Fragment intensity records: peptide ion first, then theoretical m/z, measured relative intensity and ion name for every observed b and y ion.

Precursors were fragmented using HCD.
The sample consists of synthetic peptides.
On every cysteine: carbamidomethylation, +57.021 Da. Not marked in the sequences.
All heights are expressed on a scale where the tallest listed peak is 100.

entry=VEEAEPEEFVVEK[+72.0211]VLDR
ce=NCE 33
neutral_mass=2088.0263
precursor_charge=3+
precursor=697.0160
175.119 (35) (y1);
229.118 (30) (b2);
290.146 (35) (y2);
351.711 (3) (y5^2);
358.161 (10) (b3);
403.230 (29) (y3);
416.232 (2) (y6^2);
429.198 (10) (b4);
465.766 (3) (y7^2);
502.298 (38) (y4);
558.241 (17) (b5);
655.293 (3) (b6);
702.414 (46) (y5);
766.404 (5) (y12^2);
784.336 (7) (b7);
831.457 (71) (y6);
913.379 (29) (b8);
930.525 (100) (y7);
1029.594 (27) (y8);
1060.447 (18) (b9);
1159.515 (6) (b10);
1176.662 (12) (y9);
1258.584 (3) (b11);
1305.705 (6) (y10);
1387.626 (2) (b12);
1434.747 (2) (y11);
1531.800 (3) (y12)

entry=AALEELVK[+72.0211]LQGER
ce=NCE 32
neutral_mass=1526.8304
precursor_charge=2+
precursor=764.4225
143.081 (15) (b2);
175.119 (42) (y1);
256.166 (43) (b3);
304.162 (10) (y2);
361.183 (42) (y3);
385.208 (17) (b4);
401.725 (1) (y6^2);
451.259 (1) (y7^2);
489.242 (44) (y4);
514.251 (27) (b5);
572.322 (3) (y9^2);
584.335 (7) (b10^2);
602.326 (69) (y5);
627.335 (17) (b6);
636.843 (1) (y10^2);
693.385 (1) (y11^2);
726.403 (8) (b7);
802.442 (100) (y6);
901.510 (76) (y7);
926.519 (5) (b8);
1014.594 (48) (y8);
1039.603 (2) (b9);
1143.637 (47) (y9);
1272.679 (31) (y10);
1385.763 (6) (y11)

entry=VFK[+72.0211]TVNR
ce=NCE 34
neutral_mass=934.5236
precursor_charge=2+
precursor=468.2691
175.119 (79) (y1);
247.144 (3) (b2);
289.162 (6) (y2);
345.201 (5) (y5^2);
388.230 (8) (y3);
418.735 (3) (y6^2);
447.260 (5) (b3);
489.278 (46) (y4);
548.308 (100) (b4);
647.376 (3) (b5);
689.394 (54) (y5);
836.462 (18) (y6)

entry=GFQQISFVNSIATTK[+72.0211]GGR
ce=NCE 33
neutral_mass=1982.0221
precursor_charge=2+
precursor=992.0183
175.119 (15) (y1);
205.097 (8) (b2);
289.162 (10) (y3);
333.156 (16) (b3);
461.214 (15) (b4);
489.278 (6) (y4);
574.298 (4) (b5);
590.326 (7) (y5);
691.373 (10) (y6);
762.410 (25) (y7);
875.495 (13) (y8);
962.527 (17) (y9);
963.508 (7) (y17^2);
1076.569 (50) (y10);
1175.638 (40) (y11);
1322.706 (28) (y12);
1393.711 (4) (b13);
1409.738 (100) (y13);
1522.822 (25) (y14);
1650.881 (6) (y15)

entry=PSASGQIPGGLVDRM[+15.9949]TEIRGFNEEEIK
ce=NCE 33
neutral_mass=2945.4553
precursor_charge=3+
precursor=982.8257
147.113 (30) (y1);
185.092 (7) (b2);
256.129 (7) (b3);
260.197 (15) (y2);
343.161 (80) (b4);
389.239 (10) (y3);
518.282 (21) (y4);
647.325 (13) (y5);
965.505 (44) (b11);
991.486 (100) (y16^2)

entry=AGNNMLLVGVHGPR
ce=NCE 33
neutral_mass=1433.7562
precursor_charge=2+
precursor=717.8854
129.066 (4) (b2);
175.119 (13) (y1);
243.109 (6) (b3);
272.172 (6) (y2);
329.193 (20) (y3);
357.152 (16) (b4);
417.751 (2) (y8^2);
466.252 (22) (y4);
474.293 (3) (y9^2);
488.192 (15) (b5);
565.320 (6) (y5);
601.276 (5) (b6);
622.342 (87) (y6);
714.360 (3) (b7);
721.410 (75) (y7);
813.429 (3) (b8);
834.494 (100) (y8);
947.578 (89) (y9);
1078.619 (28) (y10);
1192.662 (7) (y11)

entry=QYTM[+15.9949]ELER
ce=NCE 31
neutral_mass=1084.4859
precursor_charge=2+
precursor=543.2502
175.119 (100) (y1);
292.129 (10) (b2);
304.162 (38) (y2);
347.165 (10) (y5^2);
393.177 (8) (b3);
397.689 (23) (y6^2);
417.246 (50) (y3);
479.221 (14) (y7^2);
540.212 (1) (b4);
546.288 (76) (y4);
693.324 (35) (y5);
782.339 (1) (b6);
794.371 (53) (y6);
957.435 (5) (y7)

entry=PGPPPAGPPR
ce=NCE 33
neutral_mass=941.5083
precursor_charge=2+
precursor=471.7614
155.081 (1) (b2);
175.119 (100) (y1);
272.172 (7) (y2);
369.224 (4) (y3);
446.240 (5) (b5);
497.283 (3) (y5);
517.277 (2) (b6);
594.336 (8) (y6);
671.351 (1) (b8)